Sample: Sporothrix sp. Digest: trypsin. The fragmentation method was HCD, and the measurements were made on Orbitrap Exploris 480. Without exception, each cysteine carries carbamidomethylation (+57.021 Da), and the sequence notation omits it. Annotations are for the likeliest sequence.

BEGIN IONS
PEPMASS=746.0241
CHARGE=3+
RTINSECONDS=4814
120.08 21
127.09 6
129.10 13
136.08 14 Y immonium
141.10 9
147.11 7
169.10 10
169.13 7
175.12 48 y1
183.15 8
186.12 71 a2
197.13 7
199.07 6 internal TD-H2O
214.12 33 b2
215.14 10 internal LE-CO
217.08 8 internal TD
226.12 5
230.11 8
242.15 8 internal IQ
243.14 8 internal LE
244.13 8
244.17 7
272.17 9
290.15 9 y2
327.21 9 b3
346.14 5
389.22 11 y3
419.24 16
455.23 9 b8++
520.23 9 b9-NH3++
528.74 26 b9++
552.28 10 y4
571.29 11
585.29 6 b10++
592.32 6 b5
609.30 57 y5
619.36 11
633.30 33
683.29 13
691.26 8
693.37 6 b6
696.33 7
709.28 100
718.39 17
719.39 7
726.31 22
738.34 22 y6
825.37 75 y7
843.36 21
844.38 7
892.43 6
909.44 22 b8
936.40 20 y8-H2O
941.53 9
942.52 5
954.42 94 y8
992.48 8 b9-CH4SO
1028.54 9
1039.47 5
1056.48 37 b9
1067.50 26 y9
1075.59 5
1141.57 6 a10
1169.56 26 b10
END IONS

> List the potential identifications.
#1 NVIQHTTDM(+15.99)LLESEGYVDR	confident

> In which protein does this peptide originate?
t-SNARE VTI1 (vti1, A0ABP0CKY6, Sporothrix eucalyptigena), residues 169 to 187.